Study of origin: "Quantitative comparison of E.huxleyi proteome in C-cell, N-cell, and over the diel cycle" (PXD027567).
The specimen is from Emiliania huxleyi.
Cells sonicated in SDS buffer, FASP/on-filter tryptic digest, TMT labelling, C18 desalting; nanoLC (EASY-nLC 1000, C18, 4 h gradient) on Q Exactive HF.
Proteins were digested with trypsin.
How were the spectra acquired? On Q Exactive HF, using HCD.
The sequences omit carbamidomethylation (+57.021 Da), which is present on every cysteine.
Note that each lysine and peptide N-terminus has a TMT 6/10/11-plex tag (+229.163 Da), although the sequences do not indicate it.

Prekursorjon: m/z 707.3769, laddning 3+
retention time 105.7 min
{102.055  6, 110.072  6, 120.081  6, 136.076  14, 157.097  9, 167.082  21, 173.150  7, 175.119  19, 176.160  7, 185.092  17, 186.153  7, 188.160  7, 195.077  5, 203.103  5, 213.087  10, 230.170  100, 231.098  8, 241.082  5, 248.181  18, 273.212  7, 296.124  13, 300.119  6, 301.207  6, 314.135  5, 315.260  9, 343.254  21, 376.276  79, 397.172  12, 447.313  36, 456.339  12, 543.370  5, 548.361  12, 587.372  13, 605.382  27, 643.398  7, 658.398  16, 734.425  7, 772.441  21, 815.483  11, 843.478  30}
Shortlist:
1. LLSDGGAPSETEEGTAK, probability 0.99
Modifications: only the fixed ones
Error: +1.8 ppm
Share of listed intensity explained: 78%
Bonds covered: 11 of 16
Neutral mass: 2119.109 Da
Stretches of unproven order: P8-E12
Fragment annotation: immonium E at 102.06 | int. PS-CO at 157.10 | int. PS-H2O at 167.08 | int. PS at 185.09 | int. ET-CO at 203.10 | int. ET-H2O at 213.09 | tag ion at 230.17 | int. ET at 231.10 | int. PSE-H2O at 296.12 | int. PSE at 314.14 | a1 at 315.26 | b1 at 343.25 | y1 at 376.28 | y2 at 447.31 | b2 at 456.34 | b3 at 543.37 | y3 at 548.36 | y4-H2O at 587.37 | y4 at 605.38 | b4 at 658.40 | y5 at 734.43 | b6 at 772.44 | a7 at 815.48 | b7 at 843.48